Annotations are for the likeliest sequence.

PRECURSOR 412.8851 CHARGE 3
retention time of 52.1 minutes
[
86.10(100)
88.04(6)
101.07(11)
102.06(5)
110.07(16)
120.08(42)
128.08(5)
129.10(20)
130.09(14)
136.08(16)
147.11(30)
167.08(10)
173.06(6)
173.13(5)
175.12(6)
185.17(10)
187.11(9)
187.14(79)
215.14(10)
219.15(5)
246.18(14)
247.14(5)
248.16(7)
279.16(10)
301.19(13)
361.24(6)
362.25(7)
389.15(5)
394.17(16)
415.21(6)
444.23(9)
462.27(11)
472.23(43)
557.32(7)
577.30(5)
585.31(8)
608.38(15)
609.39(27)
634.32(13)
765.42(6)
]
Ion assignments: 147.11 is y1, 246.18 is y2, 462.27 is y4, 577.30 is y5, 634.32 is y6, 129.10 is y1-H2O, 130.09 is y1-NH3, 415.21 is b3-H2O, 472.23 is b4-H2O, 585.31 is b5-H2O, 102.06 is a1, 173.06 is int. GD, 389.15 is int. LGDC, 86.10 is imm. L/I, 88.04 is imm. D, 120.08 is imm. F
Putative peptide: EFRGLGDCLVK
Confidence: firm
Modified residues: none
Elemental formula: C54H89N15O16S
Calculated monoisotopic mass: 1235.6332 Da
Intensity explained: 51%
Backbone bonds with an ion: 5 of 10
Measured neutral mass: 1235.633 Da

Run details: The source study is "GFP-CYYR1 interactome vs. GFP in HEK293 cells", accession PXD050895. The sample originates from Homo sapiens. The sample: strain: HEK293; material: cell lysate; extract: GFP-Trap affinity pull-down. Proteins were cut into peptides with trypsin. How were the spectra acquired? On Q Exactive HF-X, using HCD.